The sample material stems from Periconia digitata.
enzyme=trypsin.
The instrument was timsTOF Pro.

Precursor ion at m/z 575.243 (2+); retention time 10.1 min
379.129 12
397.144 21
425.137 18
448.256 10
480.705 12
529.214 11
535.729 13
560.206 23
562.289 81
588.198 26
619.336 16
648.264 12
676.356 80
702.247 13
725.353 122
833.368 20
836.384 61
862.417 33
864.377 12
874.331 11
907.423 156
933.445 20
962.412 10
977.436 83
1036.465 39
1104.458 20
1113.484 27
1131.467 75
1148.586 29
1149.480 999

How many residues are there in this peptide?
A total of 10 residues.

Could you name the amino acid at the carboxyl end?
Residue: arginine (R).

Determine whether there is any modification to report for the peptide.
No, nothing to report.

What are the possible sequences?
GDDHYNTATR
Estimated confidence: high

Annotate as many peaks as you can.
397.144 [a4+], 425.137 [b4+], 448.256 [y4+], 480.705 [y8-NH3++], 560.206 [a5+], 562.289 [y5+], 588.198 [b5+], 702.247 [b6+], 725.353 [y6+], 862.417 [y7+], 874.331 [b8+], 977.436 [y8+], 1149.480 [precursor+]

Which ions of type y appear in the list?
y4, y5, y6, y7 and y8.

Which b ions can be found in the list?
b4, b5, b6 and b8.